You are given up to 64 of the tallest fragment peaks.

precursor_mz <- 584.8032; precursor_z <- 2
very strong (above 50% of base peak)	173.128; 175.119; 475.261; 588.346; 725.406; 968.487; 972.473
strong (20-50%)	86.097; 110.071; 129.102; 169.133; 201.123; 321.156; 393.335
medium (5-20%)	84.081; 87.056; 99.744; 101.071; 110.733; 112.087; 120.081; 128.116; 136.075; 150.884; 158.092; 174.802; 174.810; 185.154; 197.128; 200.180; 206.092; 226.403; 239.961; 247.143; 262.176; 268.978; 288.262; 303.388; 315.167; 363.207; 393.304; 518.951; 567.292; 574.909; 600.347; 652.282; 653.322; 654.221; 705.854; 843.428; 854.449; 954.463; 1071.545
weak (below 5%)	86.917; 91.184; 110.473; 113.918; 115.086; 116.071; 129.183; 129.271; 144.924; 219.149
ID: SINEHLSNVR (prob. 0.90)
PTMs: none; Formula: C48H81N17O17; Monoisotopic mass: 1167.5996 Da; Mass error: -6.7 ppm; Backbone bonds with an ion: 6 of 9; Neutral mass: 1167.592 Da; Order not fixed by the main ion series: S1-I2, S7-V9
Assigned peaks:
968.487  y8
173.128  a2
588.346  y5
175.119  y1
475.261  y4
725.406  y6
110.071  imm. H
86.097  imm. L/I
201.123  b2
854.449  y7
363.207  y6^2
315.167  b3
112.087  imm. R-NH3
87.056  imm. N
158.092  y1-NH3

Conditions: Sample species: Schistosoma mansoni. Experimental condition: material: esophageal fragment of adult worm; time: adult, 45 days after mouse infection. The digesting enzyme was trypsin. Data were collected on Q Exactive HF.